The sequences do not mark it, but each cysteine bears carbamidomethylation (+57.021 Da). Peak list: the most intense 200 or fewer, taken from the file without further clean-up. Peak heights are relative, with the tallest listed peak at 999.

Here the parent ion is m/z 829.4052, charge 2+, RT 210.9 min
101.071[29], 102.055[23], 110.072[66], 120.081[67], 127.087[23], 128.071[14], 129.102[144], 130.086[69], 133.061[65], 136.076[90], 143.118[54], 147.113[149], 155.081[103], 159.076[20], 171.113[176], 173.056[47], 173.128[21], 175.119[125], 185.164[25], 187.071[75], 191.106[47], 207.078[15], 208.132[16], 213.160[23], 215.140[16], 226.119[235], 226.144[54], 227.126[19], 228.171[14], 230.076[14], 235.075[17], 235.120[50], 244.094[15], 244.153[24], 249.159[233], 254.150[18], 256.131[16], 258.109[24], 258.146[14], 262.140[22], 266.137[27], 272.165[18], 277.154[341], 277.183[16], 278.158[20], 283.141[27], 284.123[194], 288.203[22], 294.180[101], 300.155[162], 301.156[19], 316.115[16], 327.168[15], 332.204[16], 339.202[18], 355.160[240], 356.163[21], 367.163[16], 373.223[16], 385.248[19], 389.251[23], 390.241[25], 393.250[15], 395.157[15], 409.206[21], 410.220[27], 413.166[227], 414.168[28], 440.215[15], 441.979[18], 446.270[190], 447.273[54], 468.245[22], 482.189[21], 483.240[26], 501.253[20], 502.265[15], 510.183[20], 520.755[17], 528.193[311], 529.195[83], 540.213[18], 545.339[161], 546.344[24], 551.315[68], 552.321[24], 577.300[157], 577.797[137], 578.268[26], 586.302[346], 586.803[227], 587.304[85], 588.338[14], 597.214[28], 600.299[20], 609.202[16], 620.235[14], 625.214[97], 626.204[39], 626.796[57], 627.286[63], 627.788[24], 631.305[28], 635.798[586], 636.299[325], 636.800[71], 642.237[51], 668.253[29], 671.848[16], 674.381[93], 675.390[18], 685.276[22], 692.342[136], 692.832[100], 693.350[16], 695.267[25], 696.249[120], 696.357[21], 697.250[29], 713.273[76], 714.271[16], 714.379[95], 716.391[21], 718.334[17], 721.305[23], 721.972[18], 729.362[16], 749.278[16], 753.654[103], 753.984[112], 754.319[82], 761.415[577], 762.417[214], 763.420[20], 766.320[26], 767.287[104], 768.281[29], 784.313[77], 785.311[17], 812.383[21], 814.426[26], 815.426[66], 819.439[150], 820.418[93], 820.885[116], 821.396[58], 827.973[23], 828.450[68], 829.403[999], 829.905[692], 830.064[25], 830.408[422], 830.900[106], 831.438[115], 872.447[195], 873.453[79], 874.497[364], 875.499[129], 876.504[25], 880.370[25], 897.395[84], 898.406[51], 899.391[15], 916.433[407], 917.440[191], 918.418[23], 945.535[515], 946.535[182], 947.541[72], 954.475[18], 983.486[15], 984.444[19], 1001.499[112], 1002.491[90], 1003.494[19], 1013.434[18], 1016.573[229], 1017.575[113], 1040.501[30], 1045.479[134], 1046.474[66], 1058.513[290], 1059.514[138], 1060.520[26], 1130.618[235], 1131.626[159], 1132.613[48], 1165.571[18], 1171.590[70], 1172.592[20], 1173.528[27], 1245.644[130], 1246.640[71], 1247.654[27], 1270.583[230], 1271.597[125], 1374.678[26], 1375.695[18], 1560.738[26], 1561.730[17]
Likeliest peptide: PGEEDNAAISEVGTIR 99%
Modifications: none; Chemical formula: C68H112N20O28; Calculated mass: 1656.7955 Da; Share of listed intensity explained: 45%; Organism: Homo sapiens; Measured neutral mass: 1656.796 Da
Explained peaks: 102.055 imm(E), 127.087 a2, 155.081 b2, 175.119 y1, 256.131 a3, 258.146 int(VGT), 284.123 b3, 288.203 y2, 316.115 int(GEE), 389.251 y3, 395.157 b4-H2O, 413.166 b4, 414.168 b4+i, 446.270 y4, 447.273 y4+i, 510.183 b5-H2O, 528.193 b5, 529.195 b5+i, 545.339 y5, 546.344 y5+i, 625.214 b6-NH3, 642.237 b6, 674.381 y6, 675.390 y6+i, 685.276 a7, 695.267 b7-H2O, 696.249 b7-NH3, 697.250 b7-NH3+i, 713.273 b7, 714.271 b7+i, 761.415 y7, 762.417 y7+i, 763.420 y7+2i, 767.287 b8-NH3, 784.313 b8, 785.311 b8+i, 820.885 prec-NH3^2, 829.403 prec^2, 829.905 prec^2+i, 830.408 prec^2+2i, 874.497 y8, 875.499 y8+i, 876.504 y8+2i, 880.370 b9-NH3, 897.395 b9, 898.406 b9+i, 945.535 y9, 946.535 y9+i, 947.541 y9+2i, 1016.573 y10, 1017.575 y10+i, 1130.618 y11, 1131.626 y11+i, 1245.644 y12, 1246.640 y12+i, 1247.654 y12+2i, 1374.678 y13, 1560.738 y15, 1561.730 y15+i

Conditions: The sample was obtained from Homo sapiens. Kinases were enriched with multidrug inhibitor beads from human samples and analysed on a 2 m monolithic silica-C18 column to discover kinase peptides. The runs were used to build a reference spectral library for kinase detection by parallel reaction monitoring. Sample conditions: extract: multidrug inhibitor bead kinase enrichment; method: 2 m monolithic silica-C18 column, Q Exactive. The protein sample was treated with trypsin for digestion. Fragmentation type: HCD.